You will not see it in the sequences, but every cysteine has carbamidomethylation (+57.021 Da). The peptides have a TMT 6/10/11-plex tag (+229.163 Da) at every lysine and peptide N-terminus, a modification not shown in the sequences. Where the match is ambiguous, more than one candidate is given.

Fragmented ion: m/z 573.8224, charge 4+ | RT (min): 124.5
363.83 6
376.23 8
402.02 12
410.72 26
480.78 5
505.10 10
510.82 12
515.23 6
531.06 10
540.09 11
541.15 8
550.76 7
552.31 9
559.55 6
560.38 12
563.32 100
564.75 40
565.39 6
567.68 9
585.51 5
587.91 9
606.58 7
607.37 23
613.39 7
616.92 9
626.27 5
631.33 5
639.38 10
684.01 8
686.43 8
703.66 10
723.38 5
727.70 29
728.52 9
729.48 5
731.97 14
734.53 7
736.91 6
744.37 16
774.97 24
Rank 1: GATATLPCVLGTTPPSYK
Conf.: probable
Modifications: only the fixed ones
Elemental formula: C97[13C]8H172N22[15N]2O30S
Theoretical neutral mass: 2291.2601 Da
Matched intensity: 27%
Backbone bonds with an ion: 9 of 17
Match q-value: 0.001
Observed mass: 2291.260 Da
Stretches of unproven order: G1-T5, P7-V9, G11-T12, S16-Y17
Assignments: 376.23 is y1, 410.72 is y5^2, 550.76 is b9^2, 607.37 is b10^2, 613.39 is b5-H2O, 626.27 is y3, 631.33 is b5, 686.43 is b12^2, 723.38 is y4, 736.91 is b13^2, 744.37 is b6, 774.97 is y12^2

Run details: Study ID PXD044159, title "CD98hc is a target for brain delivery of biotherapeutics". In terms of species, the sample is from Homo sapiens. The digesting enzyme was trypsin. Mass spectrometer: Orbitrap Fusion. Fragmentation method: CID. Fragments were measured at unit resolution, so match them within 0.5 m/z.